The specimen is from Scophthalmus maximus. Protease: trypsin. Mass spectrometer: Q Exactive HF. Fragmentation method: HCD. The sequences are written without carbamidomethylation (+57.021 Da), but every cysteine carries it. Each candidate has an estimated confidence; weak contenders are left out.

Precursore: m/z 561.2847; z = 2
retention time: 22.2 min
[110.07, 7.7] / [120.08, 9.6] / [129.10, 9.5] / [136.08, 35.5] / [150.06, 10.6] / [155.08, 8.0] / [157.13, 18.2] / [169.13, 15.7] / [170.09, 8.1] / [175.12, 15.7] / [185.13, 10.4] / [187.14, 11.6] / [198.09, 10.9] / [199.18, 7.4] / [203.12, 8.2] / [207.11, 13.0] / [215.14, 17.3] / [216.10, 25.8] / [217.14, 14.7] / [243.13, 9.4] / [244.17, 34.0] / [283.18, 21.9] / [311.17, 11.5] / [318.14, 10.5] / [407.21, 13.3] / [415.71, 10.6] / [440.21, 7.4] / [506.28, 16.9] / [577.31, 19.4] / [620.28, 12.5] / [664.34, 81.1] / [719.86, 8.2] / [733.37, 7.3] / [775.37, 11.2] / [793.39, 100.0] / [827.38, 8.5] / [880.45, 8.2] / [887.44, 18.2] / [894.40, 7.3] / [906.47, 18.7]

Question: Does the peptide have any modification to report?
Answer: No reportable modification.

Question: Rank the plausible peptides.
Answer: GGTLESAVTMR
Match confidence: firm, 99%
Close rivals: none in contention

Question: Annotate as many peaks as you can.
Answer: y1 (175.12), y3 (407.21), y4 (506.28), y5 (577.31), y6 (664.34), y7 (793.39), y8 (906.47), b3 (216.10), y7-H2O (775.37), b3-H2O (198.09), b4-H2O (311.17), b5-H2O (440.21), internal-TL-CO (187.14), internal-TL (215.14), internal-LE (243.13)